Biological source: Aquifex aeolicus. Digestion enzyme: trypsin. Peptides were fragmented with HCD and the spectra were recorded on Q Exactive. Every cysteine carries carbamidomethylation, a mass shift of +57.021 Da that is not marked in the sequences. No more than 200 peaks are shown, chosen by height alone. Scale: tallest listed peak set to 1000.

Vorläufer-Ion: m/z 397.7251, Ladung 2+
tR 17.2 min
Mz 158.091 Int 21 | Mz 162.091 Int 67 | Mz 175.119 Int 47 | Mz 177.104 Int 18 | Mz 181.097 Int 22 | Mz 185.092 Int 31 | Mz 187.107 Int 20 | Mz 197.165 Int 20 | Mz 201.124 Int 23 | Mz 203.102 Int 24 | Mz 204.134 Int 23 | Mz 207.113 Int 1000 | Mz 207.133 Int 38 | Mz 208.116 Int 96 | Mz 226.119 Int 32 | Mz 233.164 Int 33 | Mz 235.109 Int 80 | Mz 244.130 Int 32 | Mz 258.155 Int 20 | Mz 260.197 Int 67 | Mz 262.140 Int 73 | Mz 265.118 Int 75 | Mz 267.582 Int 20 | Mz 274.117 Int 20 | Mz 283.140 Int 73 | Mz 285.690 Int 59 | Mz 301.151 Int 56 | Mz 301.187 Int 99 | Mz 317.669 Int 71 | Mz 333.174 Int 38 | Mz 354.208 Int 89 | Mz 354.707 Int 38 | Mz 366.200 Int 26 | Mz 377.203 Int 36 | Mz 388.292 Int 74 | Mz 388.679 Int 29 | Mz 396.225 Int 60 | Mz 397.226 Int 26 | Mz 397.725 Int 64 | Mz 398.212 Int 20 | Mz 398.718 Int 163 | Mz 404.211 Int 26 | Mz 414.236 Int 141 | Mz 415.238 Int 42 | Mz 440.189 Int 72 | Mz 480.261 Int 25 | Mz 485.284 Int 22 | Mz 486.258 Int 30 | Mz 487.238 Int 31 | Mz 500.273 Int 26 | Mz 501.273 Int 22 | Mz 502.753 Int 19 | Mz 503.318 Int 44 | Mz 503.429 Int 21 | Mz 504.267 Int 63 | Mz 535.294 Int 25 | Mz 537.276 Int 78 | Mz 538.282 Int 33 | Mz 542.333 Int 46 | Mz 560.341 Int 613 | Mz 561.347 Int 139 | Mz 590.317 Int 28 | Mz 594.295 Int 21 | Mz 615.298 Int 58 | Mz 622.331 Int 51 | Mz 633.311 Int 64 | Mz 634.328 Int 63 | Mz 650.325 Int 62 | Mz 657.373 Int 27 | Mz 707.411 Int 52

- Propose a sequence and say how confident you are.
  SFGDKIK
Match probability: 98%

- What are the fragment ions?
  260.197 [y2], 388.292 [y3], 503.318 [y4], 560.341 [y5], 707.411 [y6], 354.208 [y6^2+], 235.109 [b2], 542.333 [y5-18], 274.117 [b3-18], 207.113 [a2], 397.725 [p^2+], 244.130 [int DK], 301.151 [int GDK], 414.236 [int GDKI], 208.116 [a2 iso1], 354.707 [y6^2+ iso1], 415.238 [int GDKI iso1], 561.347 [y5 iso1]

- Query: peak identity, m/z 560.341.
  For m/z 560.341, the assignment is y5: the last 5 residues (GDKIK), charge 1+.

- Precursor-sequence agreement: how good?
  The calculated m/z equals 397.7240; accordingly, the error equals +2.8 ppm.